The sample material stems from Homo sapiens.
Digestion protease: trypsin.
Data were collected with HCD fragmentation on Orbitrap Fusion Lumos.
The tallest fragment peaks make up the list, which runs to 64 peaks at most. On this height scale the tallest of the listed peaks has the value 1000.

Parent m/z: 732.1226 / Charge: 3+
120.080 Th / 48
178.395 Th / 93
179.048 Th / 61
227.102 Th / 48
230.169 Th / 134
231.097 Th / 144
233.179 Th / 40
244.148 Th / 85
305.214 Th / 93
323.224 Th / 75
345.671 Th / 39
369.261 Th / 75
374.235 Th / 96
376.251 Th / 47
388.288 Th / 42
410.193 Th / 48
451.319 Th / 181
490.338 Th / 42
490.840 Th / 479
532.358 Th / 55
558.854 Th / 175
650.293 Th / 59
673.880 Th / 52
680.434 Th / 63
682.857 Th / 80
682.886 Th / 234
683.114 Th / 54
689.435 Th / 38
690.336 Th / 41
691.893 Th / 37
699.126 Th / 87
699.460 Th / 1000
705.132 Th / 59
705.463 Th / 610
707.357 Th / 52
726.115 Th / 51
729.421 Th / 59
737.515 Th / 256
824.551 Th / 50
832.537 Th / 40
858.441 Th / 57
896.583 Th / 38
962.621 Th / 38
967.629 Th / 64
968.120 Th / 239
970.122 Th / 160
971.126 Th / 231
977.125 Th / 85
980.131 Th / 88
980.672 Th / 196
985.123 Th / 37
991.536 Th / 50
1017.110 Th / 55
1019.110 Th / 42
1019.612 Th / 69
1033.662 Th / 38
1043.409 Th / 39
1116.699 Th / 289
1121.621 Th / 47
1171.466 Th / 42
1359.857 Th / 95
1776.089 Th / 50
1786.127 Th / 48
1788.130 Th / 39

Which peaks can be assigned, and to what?
- y1 +K(+304.21), 451.319
- y3 +PK(+304.21), 980.672
- y3 2+, 490.840
- y8 2+, 729.421
- b1 +(+304.21)-K(+304.21), 737.515
- b1 2+, 369.261
- b4 +PAG, 962.621
- b5 +A, 1033.662
- y4-H3PO4 2+, 532.358
- y8-H3PO4, 1359.857
- y8-H3PO4 2+, 680.434
- b6-H3PO4, 1116.699
- b6-H3PO4 2+, 558.854
- p-H3PO4 3+, 699.460
- p-H2O 3+, 726.115
- whole tag, 305.214

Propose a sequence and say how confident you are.
(+304.21)-K(+304.21)PAGAT(+79.97)PK(+304.21)K(+304.21) 95%

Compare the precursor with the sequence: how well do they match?
Referenced to the computed m/z of 732.1204, the error is +3.1 ppm.